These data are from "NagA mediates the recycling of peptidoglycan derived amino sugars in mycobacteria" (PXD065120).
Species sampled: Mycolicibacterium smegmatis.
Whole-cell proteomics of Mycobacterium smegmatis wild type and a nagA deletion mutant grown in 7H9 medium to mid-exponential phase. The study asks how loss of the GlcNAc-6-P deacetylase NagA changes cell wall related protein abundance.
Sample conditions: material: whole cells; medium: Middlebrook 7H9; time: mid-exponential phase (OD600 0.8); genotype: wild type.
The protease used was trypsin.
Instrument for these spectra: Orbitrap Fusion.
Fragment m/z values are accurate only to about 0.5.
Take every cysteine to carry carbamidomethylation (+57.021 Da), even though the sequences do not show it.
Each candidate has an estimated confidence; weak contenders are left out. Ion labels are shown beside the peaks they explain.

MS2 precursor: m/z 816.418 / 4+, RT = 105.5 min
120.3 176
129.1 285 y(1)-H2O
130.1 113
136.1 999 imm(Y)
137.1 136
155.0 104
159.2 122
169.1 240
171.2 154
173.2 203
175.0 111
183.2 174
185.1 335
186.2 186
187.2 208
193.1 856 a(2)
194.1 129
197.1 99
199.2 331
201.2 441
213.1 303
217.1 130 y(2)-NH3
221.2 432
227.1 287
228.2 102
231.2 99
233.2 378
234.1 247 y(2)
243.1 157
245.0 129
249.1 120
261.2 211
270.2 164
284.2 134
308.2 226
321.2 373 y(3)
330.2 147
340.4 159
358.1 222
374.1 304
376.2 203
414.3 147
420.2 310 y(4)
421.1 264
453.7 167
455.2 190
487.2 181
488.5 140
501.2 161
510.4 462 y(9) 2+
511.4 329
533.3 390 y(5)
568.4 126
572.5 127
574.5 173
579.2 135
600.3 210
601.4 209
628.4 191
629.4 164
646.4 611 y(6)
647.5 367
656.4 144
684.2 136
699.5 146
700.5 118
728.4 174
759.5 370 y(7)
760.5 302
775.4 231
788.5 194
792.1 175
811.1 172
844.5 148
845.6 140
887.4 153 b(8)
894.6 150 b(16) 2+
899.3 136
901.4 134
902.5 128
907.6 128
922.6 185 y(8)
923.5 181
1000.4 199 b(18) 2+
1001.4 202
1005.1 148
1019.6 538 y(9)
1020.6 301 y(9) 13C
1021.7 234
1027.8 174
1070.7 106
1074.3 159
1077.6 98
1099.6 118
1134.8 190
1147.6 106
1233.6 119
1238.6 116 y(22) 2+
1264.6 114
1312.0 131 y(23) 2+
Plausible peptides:
1) GYISGYFVTDAERQEAVLEDPYILLVSSK	99%
Explained intensity: 31%
Protein: Chaperonin GroEL 2 (groEL2, A0QQU5)
Protein positions: 196-224
Organism: Mycolicibacterium smegmatis
Observed mass: 3261.643 Da
Order not shown by the fragments: G1-Y6, T9-A16, V17-L18, E19-D20, S28-K29